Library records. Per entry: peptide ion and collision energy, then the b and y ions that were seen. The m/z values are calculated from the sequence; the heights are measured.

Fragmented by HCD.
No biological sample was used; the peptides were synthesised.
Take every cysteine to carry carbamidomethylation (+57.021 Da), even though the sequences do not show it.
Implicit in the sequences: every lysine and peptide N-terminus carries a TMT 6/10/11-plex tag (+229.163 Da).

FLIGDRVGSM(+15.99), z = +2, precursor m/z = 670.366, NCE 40
	(377.239 100) (b1)
	(490.323 95) (b2)
	(775.455 68) (b5)
	(603.407 62) (b3)
	(466.282 36) (b6 2+)
	(166.053 17) (y1)
	(587.843 15) (b9 2+)
	(660.428 14) (b4)
	(565.276 12) (y5)
	(253.085 10) (y2)
	(544.327 5) (b8 2+)
	(850.409 5) (y8)
	(963.493 5) (y9)
	(737.325 4) (y7)
	(310.107 3) (y3)

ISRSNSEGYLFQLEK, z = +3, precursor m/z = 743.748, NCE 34
	(612.315 100) (b9 2+)
	(668.857 97) (b10 2+)
	(376.276 94) (y1)
	(505.318 92) (y2)
	(618.402 91) (y3)
	(806.420 59) (b12 2+)
	(746.461 56) (y4)
	(742.391 54) (b11 2+)
	(893.529 48) (y5)
	(502.272 27) (b7 2+)
	(530.783 26) (b8 2+)
	(862.962 14) (b13 2+)
	(1223.622 14) (b9)
	(343.254 13) (b1)
	(927.483 12) (b14 2+)
	(1006.613 11) (y6)
	(1336.706 11) (b10)
	(1060.558 9) (b8)
	(1003.537 6) (b7)
	(1226.698 6) (y8)
	(293.697 5) (b3 2+)
	(394.235 5) (b5 2+)
	(943.994 5) (y14 2+)
	(373.734 4) (y4 2+)
	(430.286 4) (b2)
	(437.751 4) (b6 2+)
	(1483.774 4) (b11)
	(787.462 3) (b5)
	(447.268 2) (y5 2+)

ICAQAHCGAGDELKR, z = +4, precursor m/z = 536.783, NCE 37
	(617.824 100) (y9 2+)
	(537.809 52) (y8 2+)
	(773.418 45) (b5)
	(387.755 42) (y4 2+)
	(702.381 41) (b4)
	(686.354 35) (y10 2+)
	(574.322 23) (b3)
	(457.905 17) (y10 3+)
	(503.285 17) (b2)
	(685.811 16) (b11 2+)
	(175.119 15) (y1)
	(721.872 14) (y11 2+)
	(323.234 10) (y3 2+)
	(455.742 10) (b6 2+)
	(343.254 8) (b1)
	(509.298 6) (y7 2+)
	(535.757 6) (b7 2+)
	(564.268 6) (b8 2+)
	(601.293 6) (y14 3+)
	(657.338 6) (b14 3+)
	(473.780 5) (y6 2+)
	(750.332 5) (b12 2+)
	(599.787 4) (b9 2+)
	(901.435 4) (y14 2+)
	(910.477 4) (b6)
	(481.584 3) (y11 3+)
	(821.420 3) (y13 2+)
	(1074.610 3) (y8)
	(628.297 2) (b10 2+)
	(1234.641 2) (y9)

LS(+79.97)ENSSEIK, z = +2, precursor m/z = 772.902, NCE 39
	(376.276 100) (y1)
	(343.254 47) (b1)
	(489.360 42) (y2)
	(705.434 16) (y4)
	(792.466 15) (y5)
	(906.509 13) (y6)
	(618.402 11) (y3)
	(1035.552 8) (y7)

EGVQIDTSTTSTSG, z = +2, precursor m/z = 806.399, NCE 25
	(756.445 100) (b5)
	(972.520 81) (b7)
	(871.472 78) (b6)
	(1059.552 78) (b8)
	(1261.647 74) (b10)
	(643.361 70) (b4)
	(1160.600 63) (b9)
	(264.119 41) (y3)
	(1348.679 41) (b11)
	(163.071 30) (y2)
	(515.303 30) (b3)
	(351.151 26) (y4)
	(452.199 15) (y5)
	(553.246 11) (y6)
	(640.278 11) (y7)

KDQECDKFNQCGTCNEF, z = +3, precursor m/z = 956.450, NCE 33
	(351.731 100) (b2 2+)
	(926.995 68) (b9 2+)
	(617.811 66) (b6 2+)
	(991.024 51) (b10 2+)
	(702.455 34) (b2)
	(869.974 34) (b8 2+)
	(796.440 30) (b7 2+)
	(1234.614 28) (b6)
	(1150.074 27) (b13 2+)
	(587.428 22) (b1)
	(1099.551 22) (b12 2+)
	(480.282 21) (b4 2+)
	(1071.040 21) (b11 2+)
	(415.760 13) (b3 2+)
	(409.172 12) (y3)
	(166.086 11) (y1)
	(1230.090 11) (b14 2+)

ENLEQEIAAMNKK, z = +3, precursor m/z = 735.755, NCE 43
	(473.256 100) (b2)
	(715.382 100) (b4)
	(359.213 77) (b1)
	(376.276 75) (y1)
	(586.340 73) (b3)
	(972.484 70) (b6)
	(843.441 51) (b5)
	(1120.691 25) (y6)
	(847.577 22) (y3)
	(560.849 17) (y6 2+)
	(978.617 17) (y4)
	(733.534 16) (y2)
	(1049.654 16) (y5)
	(1085.568 14) (b7)
	(1156.605 12) (b8)
	(617.391 11) (y7 2+)
	(1227.642 11) (b9)
	(424.292 10) (y3 2+)
	(489.812 10) (y4 2+)
	(525.331 9) (y5 2+)
	(367.270 6) (y2 2+)
	(810.463 6) (y10 2+)
	(745.942 5) (y9 2+)
	(1233.775 5) (y7)
	(681.913 3) (y8 2+)

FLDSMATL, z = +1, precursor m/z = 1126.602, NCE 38
	(605.350 100) (b3)
	(377.239 57) (b1)
	(692.382 46) (b4)
	(823.422 25) (b5)
	(490.323 23) (b2)
	(894.459 12) (b6)
	(995.507 3) (b7)
	(233.150 2) (y2)

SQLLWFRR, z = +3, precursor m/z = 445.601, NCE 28
	(445.261 100) (b2)
	(558.345 31) (b3)
	(580.843 18) (b7 2+)
	(175.119 17) (y1)
	(671.429 12) (b4)
	(332.688 8) (y4 2+)
	(478.288 8) (y3)
	(664.368 8) (y4)
	(389.230 3) (y5 2+)
	(239.648 2) (y3 2+)
	(331.220 2) (y2)
	(317.202 1) (b1)
	(509.801 1) (y7 2+)
	(857.508 1) (b5)

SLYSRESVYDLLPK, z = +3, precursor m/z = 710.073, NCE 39
	(473.328 100) (y2)
	(715.362 85) (b10 2+)
	(376.276 55) (y1)
	(771.904 15) (b11 2+)
	(317.202 14) (b1)
	(699.497 13) (y4)
	(237.168 8) (y2 2+)
	(828.446 8) (b12 2+)
	(586.413 7) (y3)
	(593.350 6) (b3)
	(430.286 5) (b2)
	(657.848 5) (b9 2+)
	(680.382 5) (b4)
	(977.587 5) (y6)
	(418.745 4) (b5 2+)
	(576.317 4) (b8 2+)
	(1429.716 4) (b10)
	(526.782 3) (b7 2+)
	(483.266 2) (b6 2+)
	(906.509 2) (y13 2+)
	(768.435 1) (y11 2+)